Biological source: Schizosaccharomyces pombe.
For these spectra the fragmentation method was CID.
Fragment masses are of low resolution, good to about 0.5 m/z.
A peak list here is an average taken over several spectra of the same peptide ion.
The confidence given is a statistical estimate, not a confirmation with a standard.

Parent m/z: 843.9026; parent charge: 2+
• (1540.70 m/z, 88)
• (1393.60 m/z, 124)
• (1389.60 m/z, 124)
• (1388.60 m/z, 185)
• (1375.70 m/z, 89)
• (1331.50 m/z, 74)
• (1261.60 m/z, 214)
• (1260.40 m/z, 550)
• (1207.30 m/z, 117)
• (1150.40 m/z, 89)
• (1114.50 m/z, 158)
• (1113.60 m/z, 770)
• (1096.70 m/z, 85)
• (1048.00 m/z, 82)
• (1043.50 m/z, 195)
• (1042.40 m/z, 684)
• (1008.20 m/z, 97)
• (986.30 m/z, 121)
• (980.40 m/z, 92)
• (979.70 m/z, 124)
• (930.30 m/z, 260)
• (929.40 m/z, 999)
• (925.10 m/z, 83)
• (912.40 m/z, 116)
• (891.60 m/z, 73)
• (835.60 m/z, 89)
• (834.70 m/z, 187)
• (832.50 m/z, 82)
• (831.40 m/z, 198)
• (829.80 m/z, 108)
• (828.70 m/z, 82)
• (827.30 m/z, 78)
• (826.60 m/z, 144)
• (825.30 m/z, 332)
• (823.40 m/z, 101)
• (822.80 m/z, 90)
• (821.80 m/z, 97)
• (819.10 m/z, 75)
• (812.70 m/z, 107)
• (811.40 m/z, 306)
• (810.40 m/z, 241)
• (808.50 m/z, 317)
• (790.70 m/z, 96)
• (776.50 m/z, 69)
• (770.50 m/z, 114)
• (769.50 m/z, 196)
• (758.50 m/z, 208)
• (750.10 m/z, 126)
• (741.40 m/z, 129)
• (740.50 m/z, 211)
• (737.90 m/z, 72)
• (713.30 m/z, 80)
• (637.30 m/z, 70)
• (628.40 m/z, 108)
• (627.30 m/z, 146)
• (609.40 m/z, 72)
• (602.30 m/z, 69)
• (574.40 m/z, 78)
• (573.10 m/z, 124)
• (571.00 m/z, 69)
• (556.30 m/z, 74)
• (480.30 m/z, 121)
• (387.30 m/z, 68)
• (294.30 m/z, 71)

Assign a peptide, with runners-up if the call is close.
LGQGAFAIC[+57.0215]C[+57.0215]ESVFK (99%)

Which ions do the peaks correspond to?
294.30  y2
480.30  y4
609.40  y5
769.50  y6
929.40  y7
1042.40  y8
1113.60  y9
1260.40  y10
1331.50  y11
1388.60  y12
574.40  b6
758.50  b8
1393.60  b13
1540.70  b14
912.40  y7-17
556.30  b6-18
627.30  b7-18
740.50  b8-18
1375.70  b13-18
770.50  y6 isotope
930.30  y7 isotope
1043.50  y8 isotope
1114.50  y9 isotope
1261.60  y10 isotope
1389.60  y12 isotope

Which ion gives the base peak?
It is y7 at m/z 929.40: the last 7 residues (CCESVFK), charge 1+.

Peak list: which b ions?
b6, b8, b13 and b14.